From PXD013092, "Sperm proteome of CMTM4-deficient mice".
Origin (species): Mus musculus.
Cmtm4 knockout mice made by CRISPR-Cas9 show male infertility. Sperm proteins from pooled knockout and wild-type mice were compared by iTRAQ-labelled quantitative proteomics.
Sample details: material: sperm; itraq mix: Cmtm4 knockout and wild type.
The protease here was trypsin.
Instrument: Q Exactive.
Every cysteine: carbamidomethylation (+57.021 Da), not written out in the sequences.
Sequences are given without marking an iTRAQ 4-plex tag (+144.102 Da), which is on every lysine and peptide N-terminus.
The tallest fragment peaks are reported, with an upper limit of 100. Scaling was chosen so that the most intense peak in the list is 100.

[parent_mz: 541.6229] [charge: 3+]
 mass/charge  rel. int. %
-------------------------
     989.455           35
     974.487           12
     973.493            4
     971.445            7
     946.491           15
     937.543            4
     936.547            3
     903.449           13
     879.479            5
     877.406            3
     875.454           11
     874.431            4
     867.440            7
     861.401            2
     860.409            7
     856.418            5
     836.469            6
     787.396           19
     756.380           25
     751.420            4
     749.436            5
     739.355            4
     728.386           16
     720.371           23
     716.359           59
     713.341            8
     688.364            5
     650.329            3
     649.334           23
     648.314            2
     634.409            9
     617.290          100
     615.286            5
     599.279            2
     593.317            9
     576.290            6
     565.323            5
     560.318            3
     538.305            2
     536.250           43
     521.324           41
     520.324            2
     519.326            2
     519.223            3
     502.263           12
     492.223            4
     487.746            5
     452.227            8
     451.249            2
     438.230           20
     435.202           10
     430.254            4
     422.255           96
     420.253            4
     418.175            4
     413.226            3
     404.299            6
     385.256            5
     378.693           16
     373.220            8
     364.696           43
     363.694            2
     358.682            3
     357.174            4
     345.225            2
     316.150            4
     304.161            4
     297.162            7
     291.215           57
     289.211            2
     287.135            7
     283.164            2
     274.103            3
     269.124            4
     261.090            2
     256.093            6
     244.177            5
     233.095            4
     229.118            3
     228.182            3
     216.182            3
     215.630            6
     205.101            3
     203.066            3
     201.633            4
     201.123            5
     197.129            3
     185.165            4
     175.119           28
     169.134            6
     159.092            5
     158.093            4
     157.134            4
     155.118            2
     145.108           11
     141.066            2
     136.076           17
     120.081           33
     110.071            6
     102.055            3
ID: VEEDVASDLVMK
How sure: very high
PTMs: only the fixed ones
Monoisotopic mass: 1621.8477 Da
Error: -0.5 ppm
Cleavages seen: 11 of 11
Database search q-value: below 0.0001
From protein: UDP-glucose:glycoprotein glucosyltransferase 1 (Uggt1, Q6P5E4)
Location: 938-949
Annotated peaks: y1 291.215, y2 422.255, y3 521.324, y4 634.409, y5 749.436, y6 836.469, b1 244.177, b2 373.220, b3 502.263, b4 617.290, b5 716.359, b6 787.396, b7 874.431, b8 989.455, b4-H2O 599.279, b7-H2O 856.418, b8-H2O 971.445, a1 216.182, a2 345.225, a5 688.364, internal DL-CO 201.123, internal SD 203.066, internal DL 229.118, internal ASD-H2O 256.093, internal ASD 274.103, internal SDL 316.150, Imm-E 102.055, intact tag 145.108